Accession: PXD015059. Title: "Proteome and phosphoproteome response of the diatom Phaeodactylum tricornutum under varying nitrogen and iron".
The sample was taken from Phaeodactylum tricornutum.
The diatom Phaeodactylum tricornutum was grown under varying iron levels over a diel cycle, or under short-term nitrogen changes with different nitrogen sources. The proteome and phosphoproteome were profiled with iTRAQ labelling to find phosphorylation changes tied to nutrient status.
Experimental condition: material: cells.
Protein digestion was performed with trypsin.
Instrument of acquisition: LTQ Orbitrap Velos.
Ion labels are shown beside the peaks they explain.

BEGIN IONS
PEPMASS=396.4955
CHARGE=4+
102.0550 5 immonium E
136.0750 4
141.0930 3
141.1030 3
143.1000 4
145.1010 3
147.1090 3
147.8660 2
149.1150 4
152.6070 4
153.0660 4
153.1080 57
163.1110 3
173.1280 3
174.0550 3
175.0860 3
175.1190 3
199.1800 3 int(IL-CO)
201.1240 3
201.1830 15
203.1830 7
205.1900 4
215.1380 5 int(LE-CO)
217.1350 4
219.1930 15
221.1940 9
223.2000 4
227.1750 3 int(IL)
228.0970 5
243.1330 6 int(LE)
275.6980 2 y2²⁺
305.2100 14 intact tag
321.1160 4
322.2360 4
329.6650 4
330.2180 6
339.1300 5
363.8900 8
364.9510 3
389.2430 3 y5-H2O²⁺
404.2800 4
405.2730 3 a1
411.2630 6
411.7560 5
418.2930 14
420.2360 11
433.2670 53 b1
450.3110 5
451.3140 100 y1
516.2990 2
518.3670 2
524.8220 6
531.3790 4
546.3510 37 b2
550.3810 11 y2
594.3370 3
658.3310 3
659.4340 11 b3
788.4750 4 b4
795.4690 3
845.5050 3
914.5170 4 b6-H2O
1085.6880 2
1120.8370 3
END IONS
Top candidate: [iTRAQ8plex]-QILEGSTVK[iTRAQ8plex] (firm, 99%)
Formula: C56[13C]14H123N17[15N]2O21
Theoretical neutral mass: 1581.9551 Da
Precursor error: -1.4 ppm
Share of listed intensity explained: 48%
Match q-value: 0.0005
Taxon: Phaeodactylum tricornutum
Stretches of unproven order: G5-T7